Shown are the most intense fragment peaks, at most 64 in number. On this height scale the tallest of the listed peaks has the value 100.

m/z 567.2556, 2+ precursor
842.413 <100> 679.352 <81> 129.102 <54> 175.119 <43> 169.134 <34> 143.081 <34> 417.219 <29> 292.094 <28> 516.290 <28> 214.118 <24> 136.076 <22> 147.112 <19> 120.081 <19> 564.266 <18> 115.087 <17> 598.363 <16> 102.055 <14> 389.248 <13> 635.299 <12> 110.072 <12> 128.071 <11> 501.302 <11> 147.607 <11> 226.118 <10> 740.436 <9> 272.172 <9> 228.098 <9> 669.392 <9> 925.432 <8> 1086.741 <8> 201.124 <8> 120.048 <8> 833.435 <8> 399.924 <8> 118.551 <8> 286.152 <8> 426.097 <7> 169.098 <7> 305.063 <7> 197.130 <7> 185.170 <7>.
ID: SGM(ox)YYVNQR
Confidence in the match: 0.99
Mods: oxidation on M3; Calculated monoisotopic mass: 1132.4971 Da; Precursor mass error: -0.4 ppm; Share of listed intensity explained: 47%; Backbone bonds with an ion: 5 of 8; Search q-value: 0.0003; Protein's organism: Bacillus subtilis; Observed mass: 1132.497 Da; Order taken from the database: S1-M3, N7-Q8
What each peak is: 842.413 = y6 | 679.352 = y5 | 175.119 = y1 | 417.219 = y3 | 292.094 = b3 | 516.290 = y4 | 214.118 = VN internal | 136.076 = immonium Y | 228.098 = b3-CH4SO | 286.152 = y2-NH3

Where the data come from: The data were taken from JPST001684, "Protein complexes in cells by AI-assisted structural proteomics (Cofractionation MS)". organism=Bacillus subtilis subsp. subtilis str. 168. Protease for the digest: trypsin. Mass spectrometer: Q Exactive.